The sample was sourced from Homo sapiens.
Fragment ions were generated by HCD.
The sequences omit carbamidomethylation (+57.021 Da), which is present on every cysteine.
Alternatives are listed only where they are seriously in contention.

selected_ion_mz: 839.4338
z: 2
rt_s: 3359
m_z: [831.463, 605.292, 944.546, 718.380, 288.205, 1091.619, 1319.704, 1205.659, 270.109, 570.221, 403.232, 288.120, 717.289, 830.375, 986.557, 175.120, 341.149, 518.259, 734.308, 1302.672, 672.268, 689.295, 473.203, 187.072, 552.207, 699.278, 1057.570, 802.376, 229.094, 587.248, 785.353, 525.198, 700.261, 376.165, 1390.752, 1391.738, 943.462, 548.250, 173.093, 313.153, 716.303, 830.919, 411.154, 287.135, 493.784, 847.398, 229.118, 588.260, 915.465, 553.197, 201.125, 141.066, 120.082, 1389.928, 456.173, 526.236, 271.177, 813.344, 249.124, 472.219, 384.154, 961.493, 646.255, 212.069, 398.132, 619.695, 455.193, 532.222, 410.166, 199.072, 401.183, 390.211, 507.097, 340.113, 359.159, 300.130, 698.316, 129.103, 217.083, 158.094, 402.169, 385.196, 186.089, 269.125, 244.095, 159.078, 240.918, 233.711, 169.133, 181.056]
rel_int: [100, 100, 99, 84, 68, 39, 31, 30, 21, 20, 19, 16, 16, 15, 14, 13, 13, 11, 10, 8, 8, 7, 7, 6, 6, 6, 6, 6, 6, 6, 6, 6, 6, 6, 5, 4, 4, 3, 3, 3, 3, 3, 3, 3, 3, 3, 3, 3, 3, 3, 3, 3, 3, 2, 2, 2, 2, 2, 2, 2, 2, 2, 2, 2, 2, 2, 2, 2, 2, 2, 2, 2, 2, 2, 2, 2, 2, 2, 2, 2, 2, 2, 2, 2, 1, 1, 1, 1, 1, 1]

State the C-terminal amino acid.
Arginine, i.e. R.

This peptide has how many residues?
A total of 15 residues.

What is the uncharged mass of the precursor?
1676.853 Da, found by subtracting 1.00728 from the m/z and multiplying the difference by 2.

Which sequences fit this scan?
AN[Deamidated]TANNFLLISDDLR, confident, 99%

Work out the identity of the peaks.
175.120: y1+ +R, 288.205: y2+ +L, 403.232: y3+ +D, 518.259: y4+ +D, 605.292: y5+ +S, 718.380: y6+ +I, 831.463: y7+ +L, 944.546: y8+ +L, 1091.619: y9+ +F, 1205.659: y10+ +N, 1319.704: y11+ +N, 1390.752: y12+ +A, 187.072: b2+ +AN[Deamidated], 288.120: b3+ +T, 359.159: b4+ +A, 473.203: b5+ +N, 587.248: b6+ +N, 734.308: b7+ +F, 847.398: b8+ +L, 158.094: y1-NH3+, 271.177: y2-NH3+, 588.260: y5-NH3+, 1302.672: y11-NH3+, 270.109: b3-H2O+, 341.149: b4-H2O+, 455.193: b5-H2O+, 456.173: b5-NH3+, 570.221: b6-NH3+, 716.303: b7-H2O+, 717.289: b7-NH3+, 830.375: b8-NH3+, 943.462: b9-NH3+, 159.078: a2+, 830.919: precursor-NH3++, 173.093: TA internal, 186.089: AN internal, 199.072: N[Deamidated]T-H2O internal, 201.125: IS internal, 217.083: N[Deamidated]T internal, 229.094: NN internal, 229.118: DL internal, 269.125: TAN-H2O internal, 287.135: TAN internal, 300.130: ANN internal, 376.165: NNF internal, 401.183: TANN internal, 120.082: Imm-F

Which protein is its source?
Ret finger protein-like 2 (RFPL2, O75678), residues 192 to 206.

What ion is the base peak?
The identity of the m/z 831.463 peak is y7+: the last 7 residues (LISDDLR), charge 1+.

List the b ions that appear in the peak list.
b2, b3, b4, b5, b6, b7 and b8.

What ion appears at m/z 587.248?
The identity of the m/z 587.248 peak is b6+: the first 6 residues (ANTANN), charge 1+.